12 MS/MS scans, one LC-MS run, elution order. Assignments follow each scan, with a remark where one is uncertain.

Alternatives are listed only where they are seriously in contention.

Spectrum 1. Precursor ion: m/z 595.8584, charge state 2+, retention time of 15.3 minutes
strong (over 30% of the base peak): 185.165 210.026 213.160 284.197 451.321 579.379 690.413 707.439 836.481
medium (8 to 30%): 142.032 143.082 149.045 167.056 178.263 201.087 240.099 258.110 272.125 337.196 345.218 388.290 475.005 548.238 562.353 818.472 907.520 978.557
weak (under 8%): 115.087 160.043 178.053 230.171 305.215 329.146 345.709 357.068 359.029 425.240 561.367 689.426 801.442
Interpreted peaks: internal AA-CO at 115.087 | internal AA at 143.082 | a2 at 185.165 | internal AE at 201.087 | b2 at 213.160 | internal EQ-H2O at 240.099 | internal EQ at 258.110 | internal AAE at 272.125 | b3 at 284.197 | cleaved tag at 305.215 | internal AEQ at 329.146 | y1 at 451.321 | y2-H2O at 561.367 | y2-NH3 at 562.353 | y2 at 579.379 | y3-H2O at 689.426 | y3-NH3 at 690.413 | y3 at 707.439 | y4-H2O at 818.472 | y4 at 836.481 | y5 at 907.520 | y6 at 978.557
Proposed sequence: LVAAEQQK(tmtpro) (99%)
Chemical formula: C46[13C]7H92N12[15N]2O16
Monoisotopic mass: 1189.6991 Da

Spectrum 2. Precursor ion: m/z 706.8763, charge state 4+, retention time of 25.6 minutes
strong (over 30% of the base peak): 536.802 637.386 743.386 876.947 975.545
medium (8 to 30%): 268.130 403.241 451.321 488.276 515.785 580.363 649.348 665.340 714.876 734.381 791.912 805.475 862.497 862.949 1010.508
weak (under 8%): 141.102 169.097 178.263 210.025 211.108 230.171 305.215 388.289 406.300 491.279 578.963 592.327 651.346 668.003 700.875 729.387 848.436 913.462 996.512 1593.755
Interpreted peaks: internal PA-CO at 141.102 | internal PA at 169.097 | internal PP(ox) at 211.108 | internal GPP(ox) at 268.130 | cleaved tag at 305.215 | y5 2+ at 403.241 | y1 at 451.321 | y7 2+ at 488.276 | b2 at 491.279 | b8 2+ at 515.785 | y8 2+ at 536.802 | y2 at 580.363 | b3 at 592.327 | y3 at 637.386 | b4 at 649.348 | b11 2+ at 665.340 | b12 2+ at 714.876 | b13-H2O 2+ at 734.381 | b13 2+ at 743.386 | b14 2+ at 791.912 | y5 at 805.475 | b15 2+ at 848.436 | y6 at 862.497 | b16 2+ at 876.947 | y7 at 975.545 | b19 2+ at 1010.508
Proposed sequence: (tmtpro)-GETGPAGRP(ox)GEVGPP(ox)GPP(ox)GPAGEK(tmtpro) (70%)

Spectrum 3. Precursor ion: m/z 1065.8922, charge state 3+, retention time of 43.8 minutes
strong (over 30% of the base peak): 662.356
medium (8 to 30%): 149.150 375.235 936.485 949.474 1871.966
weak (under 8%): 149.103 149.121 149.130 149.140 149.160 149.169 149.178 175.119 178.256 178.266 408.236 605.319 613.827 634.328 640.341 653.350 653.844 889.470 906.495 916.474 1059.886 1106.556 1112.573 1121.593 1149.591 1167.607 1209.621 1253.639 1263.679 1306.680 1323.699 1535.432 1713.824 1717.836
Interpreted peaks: y1 at 175.119 | y3 at 375.235 | internal PPGR at 408.236 | y11-NH3 2+ at 605.319 | y11 2+ at 613.827 | internal PPGRPE at 634.328 | y12-H2O 2+ at 653.350 | y12-NH3 2+ at 653.844 | y12 2+ at 662.356 | b6-NH3 at 889.470 | b6 at 906.495 | y8 at 916.474 | b15 2+ at 936.485 | precursor-NH3 3+ at 1059.886 | y10-NH3 at 1112.573 | y11-NH3 at 1209.621 | y12-NH3 at 1306.680 | y12 at 1323.699 | b15 at 1871.966
Proposed sequence: (tmtpro)-ASEASRPIMAQNPVDPPGRPEVTDVTR via the M+1 peak (60%)

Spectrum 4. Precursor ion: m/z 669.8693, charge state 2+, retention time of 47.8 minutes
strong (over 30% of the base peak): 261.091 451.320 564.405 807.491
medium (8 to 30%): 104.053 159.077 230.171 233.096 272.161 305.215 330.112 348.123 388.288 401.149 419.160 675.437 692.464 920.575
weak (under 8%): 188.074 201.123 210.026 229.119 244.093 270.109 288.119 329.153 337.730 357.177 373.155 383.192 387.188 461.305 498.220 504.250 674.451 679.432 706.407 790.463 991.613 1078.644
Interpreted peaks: imm M at 104.053 | internal SA at 159.077 | internal LD-CO at 201.123 | internal LD at 229.119 | a2 at 233.096 | internal DQ at 244.093 | b2 at 261.091 | internal ESA-H2O at 270.109 | internal SAL at 272.161 | internal ESA at 288.119 | cleaved tag at 305.215 | b3-H2O at 330.112 | b3 at 348.123 | internal LDQ at 357.177 | internal SALD at 387.188 | b4-H2O at 401.149 | b4 at 419.160 | y1 at 451.320 | y2 at 564.405 | y3-H2O at 674.451 | y3-NH3 at 675.437 | y3 at 692.464 | y4-NH3 at 790.463 | y4 at 807.491 | y5 at 920.575 | y6 at 991.613 | y7 at 1078.644
Proposed sequence: MESALDQLK(tmtpro) (99%)
Chemical formula: C51[13C]7H100N12[15N]2O19S
Monoisotopic mass: 1337.7185 Da

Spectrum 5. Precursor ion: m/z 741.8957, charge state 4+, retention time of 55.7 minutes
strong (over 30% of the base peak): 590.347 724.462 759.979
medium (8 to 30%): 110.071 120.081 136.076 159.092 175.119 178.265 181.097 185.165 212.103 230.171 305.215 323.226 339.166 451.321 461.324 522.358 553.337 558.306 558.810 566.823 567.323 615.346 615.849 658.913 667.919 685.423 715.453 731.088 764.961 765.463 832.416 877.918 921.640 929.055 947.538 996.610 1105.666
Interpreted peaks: imm H at 110.071 | imm Y at 136.076 | cleaved tag at 305.215 | y1 at 451.321 | y2 at 522.358 | y3 at 685.423 | b9 2+ at 877.918 | y6 at 996.610
Proposed sequence: (tmtpro)-K(tmtpro)HN(deam)NC(cam)MAEC(cam)LTPTIYAK(tmtpro) (45%); or (tmtpro)-K(tmtpro)HNN(deam)C(cam)MAEC(cam)LTPTIYAK(tmtpro) (35%)
The site of the modification is ambiguous.

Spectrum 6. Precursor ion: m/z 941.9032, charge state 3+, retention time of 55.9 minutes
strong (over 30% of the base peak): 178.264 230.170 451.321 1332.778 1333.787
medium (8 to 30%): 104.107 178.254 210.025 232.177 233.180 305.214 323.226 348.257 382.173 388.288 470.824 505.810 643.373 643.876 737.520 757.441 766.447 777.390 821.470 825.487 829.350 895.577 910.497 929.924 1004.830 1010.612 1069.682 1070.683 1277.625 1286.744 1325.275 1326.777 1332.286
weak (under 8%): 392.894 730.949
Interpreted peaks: cleaved tag at 305.214 | y1 at 451.321 | y3 2+ at 470.824 | b4 2+ at 505.810 | b6 2+ at 643.373 | b6 2+ isotope at 643.876 | b1 at 737.520 | b3 at 895.577 | b4 at 1010.612 | y4 at 1069.682 | y4 isotope at 1070.683
Proposed sequence: (tmtpro)-K(tmtpro)GTDFQLNQLEGK(tmtpro)K(tmtpro) via the M+1 peak (70%); or (tmtpro)-K(tmtpro)GTDFQLN(deam)QLEGK(tmtpro)K(tmtpro) (20%); or (tmtpro)-K(tmtpro)GTDFQ(deam)LNQLEGK(tmtpro)K(tmtpro) (5%)
A deamidated peptide is hard to tell from a heavier isotope of the unmodified one.

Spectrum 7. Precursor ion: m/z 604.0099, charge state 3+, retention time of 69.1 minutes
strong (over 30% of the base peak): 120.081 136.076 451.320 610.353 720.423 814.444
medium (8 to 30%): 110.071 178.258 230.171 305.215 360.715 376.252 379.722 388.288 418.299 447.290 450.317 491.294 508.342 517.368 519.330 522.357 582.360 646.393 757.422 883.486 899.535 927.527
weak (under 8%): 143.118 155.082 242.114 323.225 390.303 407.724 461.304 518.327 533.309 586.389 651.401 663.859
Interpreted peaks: imm F at 120.081 | imm Y at 136.076 | cleaved tag at 305.215 | y4 2+ at 360.715 | b1 at 376.252 | b2 at 447.290 | y1 at 451.320 | y2 at 522.357 | a3 at 582.360 | b3 at 610.353 | y4 at 720.423 | b4 at 757.422 | b5 at 814.444 | y5 at 883.486 | a6 at 899.535 | b6 at 927.527
Proposed sequence: (tmtpro)-AAYFGIYD(-h2o)TAK(tmtpro) (55%); or (tmtpro)-AAYFGIYDT(-h2o)AK(tmtpro) (35%)
The site of the modification is ambiguous.

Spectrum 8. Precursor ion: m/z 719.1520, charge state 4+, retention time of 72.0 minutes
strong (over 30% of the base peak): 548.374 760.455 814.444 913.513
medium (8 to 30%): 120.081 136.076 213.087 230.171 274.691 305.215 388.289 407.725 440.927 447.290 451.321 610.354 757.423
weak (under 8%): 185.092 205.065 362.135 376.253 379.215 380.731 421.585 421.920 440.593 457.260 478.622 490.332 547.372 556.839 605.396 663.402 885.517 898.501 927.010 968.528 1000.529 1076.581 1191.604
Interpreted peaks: imm F at 120.081 | imm Y at 136.076 | internal PD-CO at 185.092 | internal GM(ox) at 205.065 | internal PD at 213.087 | y2 2+ at 274.691 | cleaved tag at 305.215 | b1 at 376.253 | y4 2+ at 380.731 | b2 at 447.290 | y1 at 451.321 | internal K(tmtpro)G at 490.332 | y2 at 548.374 | internal TAK(tmtpro) at 605.396 | b3 at 610.354 | y3 at 663.402 | b4 at 757.423 | y4 at 760.455 | b5 at 814.444 | a6 at 885.517 | b11 2+ at 898.501 | b6 at 913.513 | b12 2+ at 927.010 | b13 2+ at 1000.529 | b7 at 1076.581 | b8 at 1191.604
Proposed sequence: (tmtpro)-AAYFGVYDTAK(tmtpro)GM(ox)LPDPK(tmtpro) via the M+1 peak (99%)
Chemical formula: C114[13C]21H209N23[15N]6O36S
Monoisotopic mass: 2871.5662 Da

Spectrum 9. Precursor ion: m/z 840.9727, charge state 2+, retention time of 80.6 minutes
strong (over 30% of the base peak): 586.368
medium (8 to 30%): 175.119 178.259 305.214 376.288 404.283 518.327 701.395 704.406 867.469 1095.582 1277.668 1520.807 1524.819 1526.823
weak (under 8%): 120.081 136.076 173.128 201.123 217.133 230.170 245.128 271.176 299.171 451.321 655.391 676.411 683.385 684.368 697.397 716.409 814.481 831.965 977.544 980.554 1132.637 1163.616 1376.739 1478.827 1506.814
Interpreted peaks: imm Y at 136.076 | y1 at 175.119 | y2-NH3 at 271.176 | internal GQL at 299.171 | cleaved tag at 305.214 | a1 at 376.288 | b1 at 404.283 | b2 at 518.327 | y5 at 586.368 | a3 at 676.411 | y6-NH3 at 684.368 | y6 at 701.395 | b3 at 704.406 | y7 at 814.481 | precursor-H2O 2+ at 831.965 | b4 at 867.469 | y8 at 977.544 | b5 at 980.554 | b6 at 1095.582 | y9 at 1163.616 | y10 at 1277.668
Proposed sequence: (tmtpro)-VNWYLN(deam)GQLIR (99%)
Chemical formula: C72[13C]7H122N18[15N]2O20
Monoisotopic mass: 1679.9320 Da

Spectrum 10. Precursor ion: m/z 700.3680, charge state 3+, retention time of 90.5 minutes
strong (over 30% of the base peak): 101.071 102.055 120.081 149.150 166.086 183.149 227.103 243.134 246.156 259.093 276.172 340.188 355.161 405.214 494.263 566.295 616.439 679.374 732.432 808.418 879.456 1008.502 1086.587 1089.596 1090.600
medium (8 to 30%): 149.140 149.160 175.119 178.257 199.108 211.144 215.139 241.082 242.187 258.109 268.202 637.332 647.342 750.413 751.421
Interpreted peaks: imm E at 102.055 | y1 at 175.119 | y2 at 246.156 | internal EPL at 340.188 | b2 at 566.295 | y5 at 637.332 | b3 at 679.374 | y6 at 750.413 | y6 isotope at 751.421 | b4 at 808.418 | b5 at 879.456 | b6 at 1008.502 | y9 at 1089.596 | y9 isotope at 1090.600
Proposed sequence: (tmtpro)-C(cam)TIEAEPLEIIYDAR via the M+2 peak (99%)
Chemical formula: C86[13C]7H150N20[15N]2O30S
Monoisotopic mass: 2096.0784 Da

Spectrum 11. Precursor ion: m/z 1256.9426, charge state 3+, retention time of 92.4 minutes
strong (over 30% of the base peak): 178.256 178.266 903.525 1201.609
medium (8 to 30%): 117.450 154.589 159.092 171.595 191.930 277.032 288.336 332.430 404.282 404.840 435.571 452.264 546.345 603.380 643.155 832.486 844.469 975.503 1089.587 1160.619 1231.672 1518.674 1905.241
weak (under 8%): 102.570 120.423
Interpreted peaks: imm W at 159.092 | b1 at 404.282 | b3 at 603.380 | b5 at 832.486 | y6 at 844.469 | b6 at 903.525 | y7 at 975.503 | b8 at 1089.587 | b9 at 1160.619 | y9 at 1201.609 | b10 at 1231.672 | y12 at 1518.674
Proposed sequence: (tmtpro)-VAQTQAGEAAGGW(ox)TGQESLSDSDPEMWELLQR via the M+1 peak (90%)
Chemical formula: C154[13C]7H248N42[15N]2O58S
Monoisotopic mass: 3766.7705 Da

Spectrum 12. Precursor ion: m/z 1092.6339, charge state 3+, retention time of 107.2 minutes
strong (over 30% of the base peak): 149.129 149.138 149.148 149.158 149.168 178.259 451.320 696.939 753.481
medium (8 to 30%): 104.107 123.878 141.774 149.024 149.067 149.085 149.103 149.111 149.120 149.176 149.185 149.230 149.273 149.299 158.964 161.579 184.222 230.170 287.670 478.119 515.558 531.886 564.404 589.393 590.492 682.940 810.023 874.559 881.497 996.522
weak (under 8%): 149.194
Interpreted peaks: y1 at 451.320 | b4 2+ at 531.886 | y2 at 564.404 | b5 2+ at 589.393 | b7 2+ at 696.939 | b8 2+ at 753.481 | b9 2+ at 810.023 | y5 at 881.497 | y6 at 996.522
Proposed sequence: (tmtpro)-K(tmtpro)LLVDSQLLQQLYQDSDDLK(tmtpro) via the M+1 peak (85%)
Chemical formula: C128[13C]21H247N29[15N]6O45
Monoisotopic mass: 3273.8642 Da

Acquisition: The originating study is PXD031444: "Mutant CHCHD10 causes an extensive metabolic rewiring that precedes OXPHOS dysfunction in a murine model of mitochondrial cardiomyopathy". Organism of origin: Mus musculus. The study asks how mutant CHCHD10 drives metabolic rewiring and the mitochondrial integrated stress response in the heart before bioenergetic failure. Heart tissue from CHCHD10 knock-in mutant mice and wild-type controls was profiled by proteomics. The sample: material: heart. The peptides come from proteins digested with trypsin. Spectra from Orbitrap Fusion Lumos, fragmentation method HCD.